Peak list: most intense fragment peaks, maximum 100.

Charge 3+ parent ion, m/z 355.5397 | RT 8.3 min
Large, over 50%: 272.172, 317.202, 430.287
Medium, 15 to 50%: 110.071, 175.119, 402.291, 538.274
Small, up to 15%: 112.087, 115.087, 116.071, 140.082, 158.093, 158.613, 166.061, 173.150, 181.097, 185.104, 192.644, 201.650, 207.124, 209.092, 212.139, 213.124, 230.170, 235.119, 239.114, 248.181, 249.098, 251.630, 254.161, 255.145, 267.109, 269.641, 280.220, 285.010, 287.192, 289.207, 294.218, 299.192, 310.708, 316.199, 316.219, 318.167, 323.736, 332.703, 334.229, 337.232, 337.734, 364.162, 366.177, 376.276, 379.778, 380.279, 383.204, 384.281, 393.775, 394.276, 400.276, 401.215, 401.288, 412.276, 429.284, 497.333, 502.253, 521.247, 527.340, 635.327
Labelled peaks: 175.119 = y_1; 272.172 = y_2; 401.215 = y_3; 538.274 = y_4; 269.641 = y_4^2; 635.327 = y_5; 318.167 = y_5^2; 317.202 = b_1; 430.287 = b_2; 527.340 = b_3; 332.703 = b_4^2; 158.093 = y_1-17; 254.161 = y_2-18; 255.145 = y_2-17; 383.204 = y_3-18; 521.247 = y_4-17; 412.276 = b_2-18; 289.207 = a_1; 402.291 = a_2; 207.124 = int PH-28; 235.119 = int PH; 239.114 = int HE-28; 249.098 = int HE-18; 267.109 = int HE; 364.162 = int PHE; 110.071 = imm H; 112.087 = imm R-17; 230.170 = intact tag
Likeliest peptide: [+229.1629]-SIPHEPR
Conf.: confident, 99%
Calculated monoisotopic mass: 1063.5977 Da
Share of listed intensity explained: 79%
Bonds covered: 6 of 6
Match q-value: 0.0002
Protein match: 60S ribosomal protein L25-like protein (CTHT_0023650, G0S507)
Position in protein: 63-69
Organism: Chaetomium thermophilum
Measured neutral mass: 1063.597 Da
Residues whose order the peaks leave open: none

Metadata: Sample organism: Thermochaetoides thermophila. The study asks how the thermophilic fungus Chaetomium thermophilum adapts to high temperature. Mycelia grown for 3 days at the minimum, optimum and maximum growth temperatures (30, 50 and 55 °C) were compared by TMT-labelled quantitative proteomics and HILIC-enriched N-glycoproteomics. Recorded for this sample: strain: CGMCC 3.17990; material: mycelium; medium: CCM medium; time: 3 days growth; temperature: 30, 50 and 55 °C mixed in one TMT set; fraction: 15. Digested with trypsin. These are HCD spectra acquired on Q Exactive Plus.